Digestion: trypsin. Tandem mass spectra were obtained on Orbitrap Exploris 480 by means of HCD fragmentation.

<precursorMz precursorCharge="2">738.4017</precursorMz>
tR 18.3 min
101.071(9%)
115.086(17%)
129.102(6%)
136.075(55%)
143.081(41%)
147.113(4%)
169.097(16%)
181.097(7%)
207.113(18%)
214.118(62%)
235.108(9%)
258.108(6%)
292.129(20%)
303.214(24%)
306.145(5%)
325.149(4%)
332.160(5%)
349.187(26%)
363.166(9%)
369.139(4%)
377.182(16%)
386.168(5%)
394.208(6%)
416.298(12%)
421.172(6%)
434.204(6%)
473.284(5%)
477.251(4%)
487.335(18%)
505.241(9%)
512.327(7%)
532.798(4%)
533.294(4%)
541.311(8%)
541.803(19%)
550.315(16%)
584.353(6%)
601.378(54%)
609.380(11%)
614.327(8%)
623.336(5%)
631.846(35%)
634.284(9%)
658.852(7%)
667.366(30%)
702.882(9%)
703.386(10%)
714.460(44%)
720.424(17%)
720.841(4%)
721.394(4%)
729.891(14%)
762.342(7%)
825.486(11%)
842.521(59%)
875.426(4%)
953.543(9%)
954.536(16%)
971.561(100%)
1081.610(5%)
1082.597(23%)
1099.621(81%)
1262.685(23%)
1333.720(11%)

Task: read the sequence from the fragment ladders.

The uncharged mass of the precursor at m/z 738.4017 (2+) is 1474.789 Da.

In the y series, reading runs from the C-terminus and begins at water plus a proton (19.018):
y1 147.113: +128.095 = K
y2 303.214: +156.101 = R
y3 416.298: +113.084 = L/I
y4 487.335: +71.037 = A
y5 601.378: +114.043 = N
y6 714.460: +113.082 = L/I
y7 842.521: +128.061 = Q
y8 971.561: +129.040 = E
y9 1099.621: +128.060 = Q
y10 1262.685: +163.064 = Y
y11 1333.720: +71.035 = A
Subtract the last y ion from the whole peptide (MH+): 142.08 = tentatively A + A

b series read N-terminus first; origin at a proton (1.007):
b2 143.081: +142.074 = tentatively A + A
b3 214.118: +71.037 = A
b4 377.182: +163.064 = Y
b5 505.241: +128.059 = Q
b6 634.284: +129.043 = E
b7 762.342: +128.058 = Q
b8 875.426: +113.084 = L/I

Putting the steps together: <gap 142.074>AYQEQLNALRK. This is not a full sequence. Mass does not tell L from I, so L stands for either.

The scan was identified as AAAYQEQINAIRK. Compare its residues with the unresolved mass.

142.074 Da is AA, whose residues add up to 142.074.
Whole peptide: calculated 1474.789 Da, measured 1474.789.

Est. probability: 0.99
Assignments: 147.113 (y1) | 303.214 (y2) | 416.298 (y3) | 487.335 (y4) | 601.378 (y5) | 714.460 (y6) | 842.521 (y7) | 971.561 (y8) | 1099.621 (y9) | 550.315 (y9++) | 1262.685 (y10) | 631.846 (y10++) | 1333.720 (y11) | 667.366 (y11++) | 702.882 (y12++) | 143.081 (b2) | 214.118 (b3) | 377.182 (b4) | 505.241 (b5) | 634.284 (b6) | 762.342 (b7) | 875.426 (b8) | 129.102 (y1-H2O) | 584.353 (y5-NH3) | 825.486 (y7-NH3) | 954.536 (y8-NH3) | 1081.610 (y9-H2O) | 1082.597 (y9-NH3) | 541.311 (y9-H2O++) | 541.803 (y9-NH3++) | 623.336 (y10-NH3++) | 658.852 (y11-NH3++) | 115.086 (a2) | 349.187 (a4) | 729.891 (precursor-NH3++) | 207.113 (internal AY-CO) | 235.108 (internal AY) | 258.108 (internal QE) | 292.129 (internal YQ) | 306.145 (internal AAY) | 363.166 (internal AYQ) | 386.168 (internal QEQ) | 421.172 (internal YQE) | 434.204 (internal AAYQ) | 101.071 (imm Q) | 136.075 (imm Y) | 703.386 (y12++ 13C)